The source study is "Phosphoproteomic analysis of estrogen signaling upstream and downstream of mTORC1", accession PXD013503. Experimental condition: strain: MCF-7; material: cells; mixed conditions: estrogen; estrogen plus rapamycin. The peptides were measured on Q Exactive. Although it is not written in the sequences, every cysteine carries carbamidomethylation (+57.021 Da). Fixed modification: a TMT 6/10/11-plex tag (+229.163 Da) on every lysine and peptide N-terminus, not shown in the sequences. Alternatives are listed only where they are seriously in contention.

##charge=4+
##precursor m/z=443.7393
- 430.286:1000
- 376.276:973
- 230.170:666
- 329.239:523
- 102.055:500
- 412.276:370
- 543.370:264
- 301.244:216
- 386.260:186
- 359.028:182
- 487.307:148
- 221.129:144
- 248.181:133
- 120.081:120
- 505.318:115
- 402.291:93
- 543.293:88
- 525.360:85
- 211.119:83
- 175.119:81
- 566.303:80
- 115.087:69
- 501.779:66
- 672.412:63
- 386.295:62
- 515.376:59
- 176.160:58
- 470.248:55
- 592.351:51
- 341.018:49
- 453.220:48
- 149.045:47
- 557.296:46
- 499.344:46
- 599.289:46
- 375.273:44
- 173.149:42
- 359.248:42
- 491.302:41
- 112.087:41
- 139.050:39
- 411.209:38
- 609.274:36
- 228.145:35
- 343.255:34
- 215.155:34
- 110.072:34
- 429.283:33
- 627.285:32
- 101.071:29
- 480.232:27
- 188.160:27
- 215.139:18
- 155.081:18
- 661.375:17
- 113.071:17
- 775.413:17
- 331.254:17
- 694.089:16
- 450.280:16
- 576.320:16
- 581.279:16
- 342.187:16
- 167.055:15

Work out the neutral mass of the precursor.
1770.928 Da; that is (m/z − 1.00728) times 4.

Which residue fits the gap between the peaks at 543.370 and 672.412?
For a gap of 129.042, the match is glutamate (E), with residue mass 129.043.

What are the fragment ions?
102.055 Imm-E, 112.087 Imm-R-NH3, 215.139 int(TL), 228.145 int(AR), 230.170 intact tag, 301.244 a1, 329.239 b1, 342.187 int(ARN), 359.248 y1-NH3, 376.276 y1, 402.291 a2, 412.276 b2-H2O, 430.286 b2, 450.280 b6(2+), 487.307 y2-H2O, 501.779 y7-H3PO4(2+), 505.318 y2, 515.376 a3, 525.360 b3-H2O, 543.370 b3, 566.303 y8-H3PO4(2+), 592.351 y3, 661.375 y4-H3PO4, 672.412 b4, 775.413 y5-H3PO4

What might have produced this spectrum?
1. VTLEARNS[+79.9663]SEK (prob. 85%)
2. VTLEARNSS[+79.9663]EK (prob. 10%)
The peaks do not settle the modification site.

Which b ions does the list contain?
b1, b2, b3, b4 and b6.

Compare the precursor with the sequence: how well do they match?
With a calculated m/z of 443.7393, the error comes to -0.1 ppm.